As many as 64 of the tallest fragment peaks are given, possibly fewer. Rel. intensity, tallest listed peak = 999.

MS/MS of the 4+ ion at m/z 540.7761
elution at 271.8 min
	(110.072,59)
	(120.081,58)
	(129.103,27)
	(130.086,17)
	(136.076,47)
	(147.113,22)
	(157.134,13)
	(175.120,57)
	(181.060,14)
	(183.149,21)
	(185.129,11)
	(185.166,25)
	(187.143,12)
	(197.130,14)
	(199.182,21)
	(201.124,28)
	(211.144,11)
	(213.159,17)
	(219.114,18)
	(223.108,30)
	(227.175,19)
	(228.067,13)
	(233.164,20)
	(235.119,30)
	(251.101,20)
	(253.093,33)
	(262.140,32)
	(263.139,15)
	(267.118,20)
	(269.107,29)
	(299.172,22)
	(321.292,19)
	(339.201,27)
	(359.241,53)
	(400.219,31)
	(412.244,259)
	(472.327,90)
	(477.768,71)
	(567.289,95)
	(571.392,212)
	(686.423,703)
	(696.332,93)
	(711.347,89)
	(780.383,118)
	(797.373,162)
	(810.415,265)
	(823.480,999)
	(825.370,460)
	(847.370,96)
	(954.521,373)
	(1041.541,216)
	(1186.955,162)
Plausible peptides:
1. EDALREELSYMHDVLALR, strong, 90%
Modified residues: none | Molecular formula: C93H150N26O31S | Theoretical neutral mass: 2159.0681 Da | Precursor error: +3.3 ppm | Explained intensity: 70% | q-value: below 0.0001 | Protein: AMP deaminase (BN1205_062920, V4ZET5) | Location: 795-812 | Taxon: Toxoplasma gondii
Fragment matches:
	(110.072,59) "imm H"
	(120.081,58) "none"
	(129.103,27) "none"
	(130.086,17) "none"
	(136.076,47) "imm Y"
	(147.113,22) "none"
	(157.134,13) "internal AL-CO"
	(175.120,57) "y1"
	(181.060,14) "none"
	(183.149,21) "none"
	(185.129,11) "internal AL"
	(185.166,25) "internal VL-CO"
	(187.143,12) "none"
	(197.130,14) "none"
	(199.182,21) "none"
	(201.124,28) "internal LS"
	(211.144,11) "none"
	(213.159,17) "internal VL"
	(219.114,18) "none"
	(223.108,30) "internal SY-CO"
	(227.175,19) "none"
	(228.067,13) "none"
	(233.164,20) "none"
	(235.119,30) "none"
	(251.101,20) "internal SY"
	(253.093,33) "internal HD"
	(262.140,32) "none"
	(263.139,15) "none"
	(267.118,20) "none"
	(269.107,29) "internal MH"
	(299.172,22) "none"
	(321.292,19) "none"
	(339.201,27) "none"
	(359.241,53) "y3"
	(400.219,31) "none"
	(412.244,259) "y7 2+"
	(472.327,90) "y4"
	(477.768,71) "y8 2+"
	(567.289,95) "b5-H2O"
	(571.392,212) "y5"
	(686.423,703) "y6"
	(696.332,93) "b6-H2O"
	(711.347,89) "none"
	(780.383,118) "none"
	(797.373,162) "none"
	(810.415,265) "none"
	(823.480,999) "y7"
	(825.370,460) "b7-H2O"
	(847.370,96) "none"
	(954.521,373) "y8"
	(1041.541,216) "none"
	(1186.955,162) "none"

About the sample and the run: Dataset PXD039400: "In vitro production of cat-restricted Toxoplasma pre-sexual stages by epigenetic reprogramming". Species listed for the study: Homo sapiens and Toxoplasma gondii RH. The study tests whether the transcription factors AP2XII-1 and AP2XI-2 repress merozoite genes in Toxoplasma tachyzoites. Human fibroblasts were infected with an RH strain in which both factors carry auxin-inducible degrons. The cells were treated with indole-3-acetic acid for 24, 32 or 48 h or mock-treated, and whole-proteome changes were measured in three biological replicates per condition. The sample: strain: RH AP2XII-1 mAID / AP2XI-2 mAID; material: infected human foreskin fibroblast cells; genotype: AP2XII-1 and AP2XI-2 conditional double knockdown (auxin-inducible degron); treatment: indole-3-acetic acid (AP2 depletion); time: 48 h; medium: DMEM with 10% fetal bovine serum. The proteins had been digested by trypsin. For these measurements the instrument was Q Exactive HF.